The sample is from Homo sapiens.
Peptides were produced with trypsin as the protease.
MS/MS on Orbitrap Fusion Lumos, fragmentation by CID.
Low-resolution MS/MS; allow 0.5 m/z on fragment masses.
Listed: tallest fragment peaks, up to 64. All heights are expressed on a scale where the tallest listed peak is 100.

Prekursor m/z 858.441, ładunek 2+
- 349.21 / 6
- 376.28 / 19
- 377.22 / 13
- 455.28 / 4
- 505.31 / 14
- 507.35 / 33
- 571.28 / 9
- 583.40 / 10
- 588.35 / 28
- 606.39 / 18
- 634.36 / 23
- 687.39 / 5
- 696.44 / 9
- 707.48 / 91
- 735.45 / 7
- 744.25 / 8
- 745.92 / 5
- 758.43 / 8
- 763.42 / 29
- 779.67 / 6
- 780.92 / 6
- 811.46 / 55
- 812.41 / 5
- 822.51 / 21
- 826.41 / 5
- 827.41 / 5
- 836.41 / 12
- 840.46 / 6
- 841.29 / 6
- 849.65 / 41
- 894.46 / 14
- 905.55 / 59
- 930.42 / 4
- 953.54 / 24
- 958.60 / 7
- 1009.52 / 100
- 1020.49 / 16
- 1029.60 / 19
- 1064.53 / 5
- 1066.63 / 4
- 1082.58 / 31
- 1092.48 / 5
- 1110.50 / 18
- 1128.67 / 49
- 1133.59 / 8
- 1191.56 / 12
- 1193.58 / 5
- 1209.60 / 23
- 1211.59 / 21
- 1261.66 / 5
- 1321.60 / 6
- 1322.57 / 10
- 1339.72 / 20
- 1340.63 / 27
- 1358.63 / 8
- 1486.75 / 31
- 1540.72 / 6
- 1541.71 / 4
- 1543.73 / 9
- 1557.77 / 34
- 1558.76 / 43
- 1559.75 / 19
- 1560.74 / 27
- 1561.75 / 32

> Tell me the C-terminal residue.
K, that is, lysine.

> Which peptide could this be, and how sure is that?
(tmt)-FQEEMDTVMK(tmt), 99%

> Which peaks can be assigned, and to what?
y1 = 376.28; y2 = 507.35; y4 = 707.48; y5 = 822.51; y6 = 953.54; y7 = 1082.58; y8 = 1211.59; y9 = 1339.72; b2 = 505.31; b3 = 634.36; b4 = 763.42; b5 = 894.46; b6 = 1009.52; b7 = 1110.50; b8 = 1209.60; b9 = 1340.63; y3-H2O = 588.35; y7-H2O = 1064.53; y8-H2O = 1193.58; y9-H2O = 1321.60; b7-H2O = 1092.48; b8-H2O = 1191.56; a1 = 349.21; a4 = 735.45; y3 or a3 = 606.39; b9-H2O or y9-NH3 = 1322.57; parent-H2O++ = 849.65